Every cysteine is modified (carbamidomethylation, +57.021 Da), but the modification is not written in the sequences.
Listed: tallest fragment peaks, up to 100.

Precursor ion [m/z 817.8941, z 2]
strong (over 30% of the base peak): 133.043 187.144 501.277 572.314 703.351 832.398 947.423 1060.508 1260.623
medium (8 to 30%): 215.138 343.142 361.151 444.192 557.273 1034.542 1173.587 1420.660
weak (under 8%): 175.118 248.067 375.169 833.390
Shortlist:
- TLCSLLDEMAPAASR, 99%
Modified residues: only the fixed ones; Bond coverage: 10 of 14; Precursor neutral mass: 1633.774 Da; Order taken from the database: T1-L2, P11-S14
Assigned peaks: C(cam) immonium (133.043), y(1)+ (175.118), a(2)+ (187.144), b(2)+ (215.138), int LCS-H2O (343.142), int LCS (361.151), b(3)+ (375.169), b(4)-H2O+ (444.192), y(5)+ (501.277), b(5)-H2O+ (557.273), y(6)+ (572.314), y(7)+ (703.351), y(8)+ (832.398), y(9)+ (947.423), y(10)+ (1060.508), y(11)+ (1173.587), y(12)+ (1260.623), y(13)+ (1420.660)

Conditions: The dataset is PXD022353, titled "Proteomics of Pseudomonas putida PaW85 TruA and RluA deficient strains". The origin of the sample is Pseudomonas putida KT2440. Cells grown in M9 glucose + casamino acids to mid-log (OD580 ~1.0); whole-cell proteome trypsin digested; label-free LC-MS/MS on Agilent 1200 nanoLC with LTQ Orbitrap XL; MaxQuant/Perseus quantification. Recorded for this sample: strain: PaW85 (KT2440 isogenic); material: whole cells; genotype: rluA deletion; medium: M9 glucose + casamino acids; time: mid-log phase. Digest: trypsin. Instrument: LTQ Orbitrap XL.